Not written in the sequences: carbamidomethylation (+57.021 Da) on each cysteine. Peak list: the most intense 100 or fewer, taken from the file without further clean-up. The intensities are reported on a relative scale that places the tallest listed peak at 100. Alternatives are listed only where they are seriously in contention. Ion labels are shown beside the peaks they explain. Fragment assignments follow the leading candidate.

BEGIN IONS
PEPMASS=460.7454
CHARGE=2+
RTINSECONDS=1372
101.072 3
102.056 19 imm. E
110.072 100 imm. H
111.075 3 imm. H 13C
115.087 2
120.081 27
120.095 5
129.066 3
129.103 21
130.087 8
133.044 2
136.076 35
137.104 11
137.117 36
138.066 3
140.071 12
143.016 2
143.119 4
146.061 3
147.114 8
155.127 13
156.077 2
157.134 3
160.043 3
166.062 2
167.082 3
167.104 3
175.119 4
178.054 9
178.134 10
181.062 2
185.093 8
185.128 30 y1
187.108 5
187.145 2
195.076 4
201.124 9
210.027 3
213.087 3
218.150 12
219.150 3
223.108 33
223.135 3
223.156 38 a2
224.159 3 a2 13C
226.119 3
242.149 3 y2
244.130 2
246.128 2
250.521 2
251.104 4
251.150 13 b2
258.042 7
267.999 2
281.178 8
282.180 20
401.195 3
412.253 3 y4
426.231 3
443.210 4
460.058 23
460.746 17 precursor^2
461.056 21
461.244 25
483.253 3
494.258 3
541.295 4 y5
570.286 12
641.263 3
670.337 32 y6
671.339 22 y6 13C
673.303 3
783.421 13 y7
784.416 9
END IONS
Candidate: HIEEGLGR(+10.01) 0.99
PTMs: a heavy SILAC label on R8 | Calculated monoisotopic mass: 919.4751 Da | Precursor error: +1.2 ppm | Matched intensity: 38% | Bonds covered: 6 of 7 | From protein: Mitofusin-2 (MFN2, O95140) | Location: 469-476

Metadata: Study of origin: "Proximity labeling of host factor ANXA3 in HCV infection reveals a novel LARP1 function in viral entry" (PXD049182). Experimental condition: organism: Homo sapiens; hepatitis C virus; strain: Huh7.5; material: cell lysate streptavidin pull-down; extract: biotinylated proteins, streptavidin enrichment, in-gel trypsin digest. The sample was digested using trypsin. Spectra were acquired by HCD fragmentation; the instrument was Q Exactive.